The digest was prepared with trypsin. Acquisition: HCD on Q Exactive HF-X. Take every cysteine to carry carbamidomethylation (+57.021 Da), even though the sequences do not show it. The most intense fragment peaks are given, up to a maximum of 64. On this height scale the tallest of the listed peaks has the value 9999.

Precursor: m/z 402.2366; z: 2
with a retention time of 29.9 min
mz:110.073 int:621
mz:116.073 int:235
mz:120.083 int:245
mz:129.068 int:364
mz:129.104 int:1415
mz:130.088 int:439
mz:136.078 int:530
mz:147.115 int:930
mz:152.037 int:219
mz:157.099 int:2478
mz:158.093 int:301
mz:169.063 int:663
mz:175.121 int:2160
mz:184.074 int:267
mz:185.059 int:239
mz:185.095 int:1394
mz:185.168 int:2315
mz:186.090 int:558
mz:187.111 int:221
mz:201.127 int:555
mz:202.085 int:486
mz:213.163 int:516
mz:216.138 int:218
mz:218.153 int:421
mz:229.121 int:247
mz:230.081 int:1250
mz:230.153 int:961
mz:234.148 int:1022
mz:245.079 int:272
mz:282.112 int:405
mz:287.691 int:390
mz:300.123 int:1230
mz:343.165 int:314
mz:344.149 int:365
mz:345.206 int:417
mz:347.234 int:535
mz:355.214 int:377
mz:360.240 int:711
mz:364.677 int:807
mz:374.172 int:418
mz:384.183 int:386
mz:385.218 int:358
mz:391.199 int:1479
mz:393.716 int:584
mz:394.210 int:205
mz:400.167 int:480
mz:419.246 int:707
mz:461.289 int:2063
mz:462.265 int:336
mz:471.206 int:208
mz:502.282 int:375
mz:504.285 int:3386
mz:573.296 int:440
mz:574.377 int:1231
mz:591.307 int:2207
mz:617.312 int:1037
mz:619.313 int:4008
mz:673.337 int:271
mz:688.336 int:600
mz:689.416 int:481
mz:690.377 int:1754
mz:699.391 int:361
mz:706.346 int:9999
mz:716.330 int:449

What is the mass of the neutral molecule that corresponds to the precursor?
802.459 Da. Working: subtract the proton mass 1.00728 from the m/z, then multiply by 2.

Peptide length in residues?
Number of residues: 7.

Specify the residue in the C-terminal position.
Lysine (K).

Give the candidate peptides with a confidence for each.
IVEDISK [very high]

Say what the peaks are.
y1-H2O = 129.104, y1-NH3 = 130.088, y1 = 147.115, a2 = 185.168, b2 = 213.163, y2-H2O = 216.138, y2 = 234.148, y3 = 347.234, y4 = 462.265, y5-H2O = 573.296, y5 = 591.307, y6 = 690.377

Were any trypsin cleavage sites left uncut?
No missed sites.

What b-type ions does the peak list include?
b2.

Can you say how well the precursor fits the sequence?
Expected m/z 402.2291; deviation +18.7 ppm.